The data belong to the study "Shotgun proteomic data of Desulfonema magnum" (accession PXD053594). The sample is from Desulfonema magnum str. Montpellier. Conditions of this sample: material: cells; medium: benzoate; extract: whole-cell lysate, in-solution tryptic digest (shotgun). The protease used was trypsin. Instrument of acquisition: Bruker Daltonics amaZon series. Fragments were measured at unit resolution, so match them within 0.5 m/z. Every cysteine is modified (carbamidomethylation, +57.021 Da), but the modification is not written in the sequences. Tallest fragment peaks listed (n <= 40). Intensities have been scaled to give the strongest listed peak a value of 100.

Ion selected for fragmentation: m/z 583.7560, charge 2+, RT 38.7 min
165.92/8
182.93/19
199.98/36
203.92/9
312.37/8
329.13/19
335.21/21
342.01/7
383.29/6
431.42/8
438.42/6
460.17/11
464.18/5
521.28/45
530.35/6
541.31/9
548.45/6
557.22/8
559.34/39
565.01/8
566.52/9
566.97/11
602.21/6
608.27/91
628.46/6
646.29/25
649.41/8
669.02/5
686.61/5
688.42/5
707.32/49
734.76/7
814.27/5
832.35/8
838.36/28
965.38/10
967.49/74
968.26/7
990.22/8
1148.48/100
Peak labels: 335.21 y3 +MGK, 464.18 y4 +E, 521.28 y5 +G, 608.27 y6 +S, 707.32 y7 +V, 838.36 y8 +M, 967.49 y9 +E, 548.45 y10(2+) +Q, 199.98 b2 +AQ, 329.13 b3 +E, 460.17 b4 +M, 559.34 b5 +V, 646.29 b6 +S, 832.35 b8 +GE, 182.93 b2-NH3, 541.31 b5-H2O, 814.27 b8-H2O
Best match: AQEMVSGEMGK
Est. probability: 99%
Theoretical neutral mass: 1165.5107 Da
Precursor mass error: -11.4 ppm
Observed mass: 1165.497 Da